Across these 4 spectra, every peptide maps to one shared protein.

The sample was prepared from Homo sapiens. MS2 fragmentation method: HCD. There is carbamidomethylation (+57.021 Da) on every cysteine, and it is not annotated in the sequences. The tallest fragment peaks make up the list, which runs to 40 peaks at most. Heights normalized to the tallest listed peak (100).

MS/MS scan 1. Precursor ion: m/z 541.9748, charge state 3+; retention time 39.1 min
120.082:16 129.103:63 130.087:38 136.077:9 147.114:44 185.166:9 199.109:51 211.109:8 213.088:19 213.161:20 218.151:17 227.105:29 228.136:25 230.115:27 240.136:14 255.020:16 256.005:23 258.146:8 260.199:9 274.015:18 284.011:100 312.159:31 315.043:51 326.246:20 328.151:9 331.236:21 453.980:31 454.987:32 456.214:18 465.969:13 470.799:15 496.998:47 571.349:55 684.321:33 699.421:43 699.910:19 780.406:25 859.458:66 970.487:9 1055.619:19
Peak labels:
mz,ion
147.114,y1 +K
260.199,y2 +I
571.349,y5 +PDV
470.799,y8^2 +LQK
1055.619,y9 +D
227.105,b2 +PE
328.151,b3 +T
456.214,b4 +Q
684.321,b6 +LD
129.103,y1-H2O
130.087,y1-NH3
199.109,a2
312.159,internal PDV
Plausible peptides:
- PETQLDLQKPDVIK: 99%

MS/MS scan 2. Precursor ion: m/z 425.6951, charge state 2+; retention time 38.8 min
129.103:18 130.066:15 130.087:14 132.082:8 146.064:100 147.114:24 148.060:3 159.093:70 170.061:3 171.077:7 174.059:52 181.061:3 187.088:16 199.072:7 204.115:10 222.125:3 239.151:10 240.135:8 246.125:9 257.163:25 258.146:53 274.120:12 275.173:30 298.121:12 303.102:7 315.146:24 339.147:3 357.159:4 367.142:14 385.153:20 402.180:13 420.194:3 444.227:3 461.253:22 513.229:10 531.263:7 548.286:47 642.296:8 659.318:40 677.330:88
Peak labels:
mz,ion
147.114,y1 +K
275.173,y2 +Q
461.253,y3 +W
548.286,y4 +S
677.330,y5 +E
174.059,b1 +(ac)-M
303.102,b2 +E
129.103,y1-H2O
130.087,y1-NH3
257.163,y2-H2O
258.146,y2-NH3
444.227,y3-NH3
531.263,y4-NH3
659.318,y5-H2O
146.064,a1
246.125,internal SW-CO
274.120,internal SW
315.146,internal WQ
402.180,internal SWQ
159.093,immonium W
Plausible peptides:
- (ac)-MESWQK: 99%

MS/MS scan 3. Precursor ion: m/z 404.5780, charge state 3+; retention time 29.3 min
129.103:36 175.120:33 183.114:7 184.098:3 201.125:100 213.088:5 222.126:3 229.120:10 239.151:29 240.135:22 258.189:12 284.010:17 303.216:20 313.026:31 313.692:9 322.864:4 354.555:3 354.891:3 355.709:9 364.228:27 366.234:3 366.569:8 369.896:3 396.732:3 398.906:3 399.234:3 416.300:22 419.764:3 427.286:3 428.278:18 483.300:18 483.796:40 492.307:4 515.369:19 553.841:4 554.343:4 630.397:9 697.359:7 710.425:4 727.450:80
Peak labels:
mz,ion
175.120,y1 +R
303.216,y2 +K
416.300,y3 +I
515.369,y4 +V
258.189,y4^2
630.397,y5 +D
727.450,y6 +P
364.228,y6^2
428.278,y7^2 +K
492.307,y8^2 +Q
366.234,y9^3 +L
229.120,b2 +DL
697.359,b6
710.425,y6-NH3
419.764,y7-NH3^2
483.300,y8-H2O^2
483.796,y8-NH3^2
201.125,a2
398.906,p-NH3^3
213.088,internal PD
Plausible peptides:
- DLQKPDVIKR: 99%

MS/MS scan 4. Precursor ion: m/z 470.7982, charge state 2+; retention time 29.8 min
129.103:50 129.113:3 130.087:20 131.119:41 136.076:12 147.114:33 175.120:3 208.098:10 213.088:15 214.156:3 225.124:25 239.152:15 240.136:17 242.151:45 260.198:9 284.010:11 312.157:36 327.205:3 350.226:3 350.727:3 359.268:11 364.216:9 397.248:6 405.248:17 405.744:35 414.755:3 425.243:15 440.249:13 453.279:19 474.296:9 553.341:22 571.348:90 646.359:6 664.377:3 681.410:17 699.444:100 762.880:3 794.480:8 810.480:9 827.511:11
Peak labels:
mz,ion
147.114,y1 +K
260.198,y2 +I
359.268,y3 +V
474.296,y4 +D
571.348,y5 +P
699.444,y6 +K
350.226,y6^2
827.511,y7 +Q
242.151,b2 +LQ
794.480,b7
129.103,y1-H2O
130.087,y1-NH3
553.341,y5-H2O
810.480,y7-NH3
405.248,y7-H2O^2
405.744,y7-NH3^2
225.124,b2-NH3
664.377,b6-NH3
214.156,a2
213.088,internal PD
312.157,internal PDV
425.243,internal PDVI
Plausible peptides:
- LQKPDVIK: 99%

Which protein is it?
Centrosomal protein of 85 kDa (CEP85, Q6P2H3).

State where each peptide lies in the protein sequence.
MESWQK (569-574), PETQLDLQKPDVIK (714-727), DLQKPDVIKR (719-728), LQKPDVIK (720-727).

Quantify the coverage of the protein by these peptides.
Coverage: 21 of 762 residues, 3%.